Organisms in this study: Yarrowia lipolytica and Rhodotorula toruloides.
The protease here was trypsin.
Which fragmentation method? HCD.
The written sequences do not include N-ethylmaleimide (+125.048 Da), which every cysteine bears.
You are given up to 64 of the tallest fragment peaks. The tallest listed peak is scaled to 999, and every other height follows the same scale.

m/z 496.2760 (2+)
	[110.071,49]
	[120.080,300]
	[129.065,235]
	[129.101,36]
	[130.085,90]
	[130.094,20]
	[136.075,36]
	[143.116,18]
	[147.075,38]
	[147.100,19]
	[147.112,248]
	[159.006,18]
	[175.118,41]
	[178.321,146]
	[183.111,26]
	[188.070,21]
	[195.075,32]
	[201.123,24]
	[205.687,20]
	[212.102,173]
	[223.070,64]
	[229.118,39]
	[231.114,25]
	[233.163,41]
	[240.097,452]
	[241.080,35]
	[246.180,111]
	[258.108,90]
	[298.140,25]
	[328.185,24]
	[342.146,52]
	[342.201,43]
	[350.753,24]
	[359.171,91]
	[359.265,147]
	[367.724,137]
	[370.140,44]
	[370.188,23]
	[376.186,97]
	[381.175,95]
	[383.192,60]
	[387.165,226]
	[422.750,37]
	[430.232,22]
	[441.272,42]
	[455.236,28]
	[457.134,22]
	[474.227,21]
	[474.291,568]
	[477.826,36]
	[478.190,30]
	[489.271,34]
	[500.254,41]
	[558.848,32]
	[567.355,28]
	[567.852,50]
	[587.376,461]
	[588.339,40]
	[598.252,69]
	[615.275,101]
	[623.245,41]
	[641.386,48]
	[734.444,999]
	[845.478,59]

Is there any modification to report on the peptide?
Negative.

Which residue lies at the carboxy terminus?
K, that is, lysine.

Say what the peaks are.
734.444 is y6, 474.291 is y4, 587.376 is y5, 240.097 is b2-H2O, 120.080 is imm F, 147.112 is y1, 387.165 is b3-H2O, 359.265 is y3, 367.724 is y6 2+, 246.180 is y2, 615.275 is b5-H2O, 376.186 is FLD internal, 130.085 is y1-NH3, 258.108 is b2, 845.478 is y7-NH3, 342.201 is LDL internal, 441.272 is LDLV internal, 500.254 is b4-H2O, 229.118 is LD internal, 422.750 is y7-H2O 2+, 129.101 is y1-H2O, 241.080 is b2-NH3, 489.271 is FLDL internal, 201.123 is LD-CO internal, 328.185 is DLV internal

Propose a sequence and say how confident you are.
EQFLDLVK, probability 99%